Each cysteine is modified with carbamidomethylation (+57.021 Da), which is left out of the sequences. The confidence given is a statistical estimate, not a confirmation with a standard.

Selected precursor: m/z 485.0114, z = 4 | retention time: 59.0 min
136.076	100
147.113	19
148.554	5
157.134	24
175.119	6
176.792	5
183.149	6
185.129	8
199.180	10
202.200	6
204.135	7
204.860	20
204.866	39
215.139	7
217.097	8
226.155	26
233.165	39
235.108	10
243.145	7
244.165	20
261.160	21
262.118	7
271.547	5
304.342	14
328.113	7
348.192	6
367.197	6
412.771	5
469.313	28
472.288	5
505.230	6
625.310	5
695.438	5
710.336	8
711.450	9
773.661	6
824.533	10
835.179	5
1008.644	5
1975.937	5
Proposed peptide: FLEDTCYAILNKPKPK - confident
Matched intensity: 63%; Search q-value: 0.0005; Neutral mass: 1936.016 Da; Residues whose order the peaks leave open: F1-L2, E3-D4, T5-I9, N11-K12, P13-K14
Assignments:
147.11 y1
244.17 y2
469.31 y4
711.45 y6
824.53 y7
412.77 y7^2
261.16 b2
505.23 b4
226.16 y2-H2O
233.17 a2
157.13 int. AI-CO
185.13 int. AI
235.11 int. YA
243.15 int. NK
348.19 int. YAI
136.08 Y immonium

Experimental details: Cleaved with trypsin. The spectra were recorded on Q Exactive.